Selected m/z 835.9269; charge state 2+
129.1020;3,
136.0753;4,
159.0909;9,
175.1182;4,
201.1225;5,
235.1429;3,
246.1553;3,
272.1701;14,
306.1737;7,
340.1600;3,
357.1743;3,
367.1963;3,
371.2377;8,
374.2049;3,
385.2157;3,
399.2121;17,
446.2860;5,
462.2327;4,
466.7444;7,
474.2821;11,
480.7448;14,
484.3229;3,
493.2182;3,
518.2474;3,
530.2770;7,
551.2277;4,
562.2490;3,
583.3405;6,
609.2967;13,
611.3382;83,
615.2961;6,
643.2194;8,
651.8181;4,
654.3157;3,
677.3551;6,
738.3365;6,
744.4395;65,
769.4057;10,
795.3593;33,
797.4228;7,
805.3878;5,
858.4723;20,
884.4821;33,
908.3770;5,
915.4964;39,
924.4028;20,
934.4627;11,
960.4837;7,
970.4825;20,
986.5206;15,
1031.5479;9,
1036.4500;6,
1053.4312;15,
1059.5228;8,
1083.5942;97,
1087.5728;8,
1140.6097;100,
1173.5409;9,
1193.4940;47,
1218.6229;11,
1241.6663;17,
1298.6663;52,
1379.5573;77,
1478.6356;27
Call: DIGSGTGPAGNPYLVPR 99%
Mods: none | Formula: C73H115N21O24 | Theoretical neutral mass: 1669.8424 Da | Mass error: -1.9 ppm | Explained intensity: 47% | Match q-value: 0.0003
Peak annotations: 136.0753 imm(Y), 175.1182 y1, 201.1225 a2, 272.1701 y2, 340.1600 internal PAGN, 371.2377 y3, 374.2049 internal PYL, 484.3229 y4, 738.3365 b9-H2O, 744.4395 y6, 769.4057 y16-H2O 2+, 795.3593 b10-H2O, 858.4723 y7, 915.4964 y8, 986.5206 y9, 1083.5942 y10, 1140.6097 y11, 1241.6663 y12, 1298.6663 y13

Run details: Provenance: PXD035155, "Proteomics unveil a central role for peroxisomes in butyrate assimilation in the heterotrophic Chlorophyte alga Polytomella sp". Source species: Polytomella sp. SAG 198.80. Sample details: strain: SAG 198.80; material: cells; medium: HBP medium with butyrate (1 gC/L); time: exponential growth phase. The peptides come from proteins digested with trypsin. Analysis was carried out on Q Exactive HF.